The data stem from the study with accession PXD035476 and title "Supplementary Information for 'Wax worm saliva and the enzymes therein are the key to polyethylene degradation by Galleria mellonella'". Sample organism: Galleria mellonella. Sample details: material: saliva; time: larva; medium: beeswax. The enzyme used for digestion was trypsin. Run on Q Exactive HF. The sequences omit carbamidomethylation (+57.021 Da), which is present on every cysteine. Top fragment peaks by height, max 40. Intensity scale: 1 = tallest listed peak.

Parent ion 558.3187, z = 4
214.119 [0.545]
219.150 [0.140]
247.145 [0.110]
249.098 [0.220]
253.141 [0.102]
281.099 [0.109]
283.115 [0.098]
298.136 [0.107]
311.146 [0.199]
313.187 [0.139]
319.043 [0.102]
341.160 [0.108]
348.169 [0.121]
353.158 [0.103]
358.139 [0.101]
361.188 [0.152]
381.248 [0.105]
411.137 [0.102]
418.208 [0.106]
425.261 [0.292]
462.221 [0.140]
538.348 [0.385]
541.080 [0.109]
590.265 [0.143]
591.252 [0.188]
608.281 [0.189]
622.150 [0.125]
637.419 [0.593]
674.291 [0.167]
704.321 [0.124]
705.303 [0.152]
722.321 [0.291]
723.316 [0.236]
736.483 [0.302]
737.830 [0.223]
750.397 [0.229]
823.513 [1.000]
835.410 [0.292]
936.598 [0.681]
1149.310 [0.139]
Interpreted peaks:
425.26 → y3 +LHR
538.35 → y4 +I
637.42 → y5 +V
736.48 → y6 +V
823.51 → y7 +S
936.60 → y8 +L
608.28 → b5
722.32 → b6 +N
835.41 → b7 +L
418.21 → b7(2+)
249.10 → b2-NH3
348.17 → b3-NH3
590.27 → b5-H2O
591.25 → b5-NH3
704.32 → b6-H2O
705.30 → b6-NH3
353.16 → b6-NH3(2+)
214.12 → int(VN)
219.15 → int(FV-CO)
247.15 → int(FV)
313.19 → int(VNV)
358.14 → int(NEN)
361.19 → int(FVN)
Suggested sequence: QHVNENLFVNVLSVVILHR - high, 99%
PTMs: none; Matched intensity: 73%; Backbone bonds with an ion: 9 of 18; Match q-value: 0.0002